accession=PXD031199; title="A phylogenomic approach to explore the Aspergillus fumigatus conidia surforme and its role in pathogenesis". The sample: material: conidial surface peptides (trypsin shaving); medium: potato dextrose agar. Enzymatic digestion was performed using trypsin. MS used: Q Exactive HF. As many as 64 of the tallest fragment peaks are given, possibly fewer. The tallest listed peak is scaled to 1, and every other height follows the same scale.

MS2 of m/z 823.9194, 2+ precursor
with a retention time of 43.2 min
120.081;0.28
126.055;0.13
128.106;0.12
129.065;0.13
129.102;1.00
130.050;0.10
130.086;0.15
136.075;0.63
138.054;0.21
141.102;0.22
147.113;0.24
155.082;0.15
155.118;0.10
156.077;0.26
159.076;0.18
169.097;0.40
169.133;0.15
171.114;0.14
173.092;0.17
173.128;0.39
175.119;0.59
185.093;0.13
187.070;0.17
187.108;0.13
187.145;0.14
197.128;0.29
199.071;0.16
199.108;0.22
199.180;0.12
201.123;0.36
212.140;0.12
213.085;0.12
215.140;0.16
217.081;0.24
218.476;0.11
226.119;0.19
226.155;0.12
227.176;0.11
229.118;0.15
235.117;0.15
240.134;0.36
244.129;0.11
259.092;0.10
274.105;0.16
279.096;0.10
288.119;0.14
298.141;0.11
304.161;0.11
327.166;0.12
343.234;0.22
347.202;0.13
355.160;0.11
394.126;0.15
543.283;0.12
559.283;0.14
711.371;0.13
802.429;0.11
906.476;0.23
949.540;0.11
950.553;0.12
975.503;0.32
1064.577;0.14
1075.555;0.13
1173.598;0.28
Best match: VTGESPTGPFTTEPVK
ID confidence: 70%
Close rivals: none
Precursor neutral mass: 1645.824 Da
Ion assignments:
120.081  immonium F
129.102  y1-H2O
130.086  y1-NH3
147.113  y1
173.128  a2
201.123  b2
240.134  b3-H2O
274.105  int GES
288.119  int TGE
343.234  y3
975.503  y9